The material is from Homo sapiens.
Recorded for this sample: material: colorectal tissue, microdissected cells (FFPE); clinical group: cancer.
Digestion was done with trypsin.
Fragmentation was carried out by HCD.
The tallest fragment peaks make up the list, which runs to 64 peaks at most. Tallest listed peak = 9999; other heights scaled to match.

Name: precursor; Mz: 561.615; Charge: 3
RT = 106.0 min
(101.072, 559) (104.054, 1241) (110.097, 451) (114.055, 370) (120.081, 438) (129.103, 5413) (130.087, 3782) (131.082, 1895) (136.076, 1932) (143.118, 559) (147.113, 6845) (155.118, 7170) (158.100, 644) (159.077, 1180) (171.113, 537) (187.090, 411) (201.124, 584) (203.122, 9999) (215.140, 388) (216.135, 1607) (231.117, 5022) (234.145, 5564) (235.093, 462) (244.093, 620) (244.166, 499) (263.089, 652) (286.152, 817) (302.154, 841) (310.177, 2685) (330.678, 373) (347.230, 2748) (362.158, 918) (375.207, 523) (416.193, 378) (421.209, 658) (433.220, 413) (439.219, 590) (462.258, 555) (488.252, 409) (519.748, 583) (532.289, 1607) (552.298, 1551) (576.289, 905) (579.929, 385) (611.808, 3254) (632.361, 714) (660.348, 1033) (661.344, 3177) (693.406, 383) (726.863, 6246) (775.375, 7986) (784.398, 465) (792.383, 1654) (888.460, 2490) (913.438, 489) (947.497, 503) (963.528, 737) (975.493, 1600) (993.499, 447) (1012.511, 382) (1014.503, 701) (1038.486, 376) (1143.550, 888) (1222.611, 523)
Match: VMMVALGRSPSDEYK (0.99)
Modifications: none
Elemental formula: C72H119N19O23S2
Calculated mass: 1681.8168 Da
Explained intensity: 54%
Bonds covered: 9 of 14
Protein: mRNA turnover protein 4 homolog (MRTO4, Q9UKD2)
Protein's organism: Homo sapiens
Observed mass: 1681.823 Da
Order not shown by the fragments: G7-D12
Identified fragments:
m/z 104.054: imm M
m/z 129.103: y1-H2O
m/z 130.087: y1-NH3
m/z 136.076: imm Y
m/z 143.118: int(VA-CO)
m/z 147.113: y1
m/z 171.113: int(VA)
m/z 203.122: a2
m/z 231.117: b2
m/z 235.093: int(MM-CO)
m/z 263.089: int(MM)
m/z 302.154: int(MVA)
m/z 310.177: y2
m/z 362.158: b3
m/z 421.209: y3-H2O
m/z 439.219: y3
m/z 519.748: y9++
m/z 576.289: y10++
m/z 611.808: y11++
m/z 661.344: y12++
m/z 726.863: y13++
m/z 792.383: y14++
m/z 1038.486: y9
m/z 1222.611: y11